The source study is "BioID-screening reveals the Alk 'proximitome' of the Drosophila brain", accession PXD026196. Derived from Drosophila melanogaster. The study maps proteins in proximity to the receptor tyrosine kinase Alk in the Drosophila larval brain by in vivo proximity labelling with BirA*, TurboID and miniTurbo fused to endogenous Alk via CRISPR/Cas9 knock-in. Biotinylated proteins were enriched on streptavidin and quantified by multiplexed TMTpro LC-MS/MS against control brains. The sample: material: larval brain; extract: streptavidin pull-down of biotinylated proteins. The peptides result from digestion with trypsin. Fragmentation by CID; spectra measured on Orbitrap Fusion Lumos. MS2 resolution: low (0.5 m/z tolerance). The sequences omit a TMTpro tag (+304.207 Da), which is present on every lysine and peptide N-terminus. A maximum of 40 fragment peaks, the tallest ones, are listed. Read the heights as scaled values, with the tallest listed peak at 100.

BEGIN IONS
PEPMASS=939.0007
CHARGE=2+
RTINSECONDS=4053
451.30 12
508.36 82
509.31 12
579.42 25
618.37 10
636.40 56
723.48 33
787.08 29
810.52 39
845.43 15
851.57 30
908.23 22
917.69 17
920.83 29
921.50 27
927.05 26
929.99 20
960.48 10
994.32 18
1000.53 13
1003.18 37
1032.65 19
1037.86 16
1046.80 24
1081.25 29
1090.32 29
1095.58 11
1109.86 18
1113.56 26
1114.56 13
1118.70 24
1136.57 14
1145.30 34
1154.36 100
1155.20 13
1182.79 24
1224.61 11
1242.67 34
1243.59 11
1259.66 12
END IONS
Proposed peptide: TLVALDDQGEQLDR (about even, 60%)
Identified fragments:
845.43 y(7)
960.48 y(8) +D
1259.66 y(11) +ALD
618.37 b(3) +TLV
917.69 b(6) +ALD
1032.65 b(7) +D
929.99 p-H2O++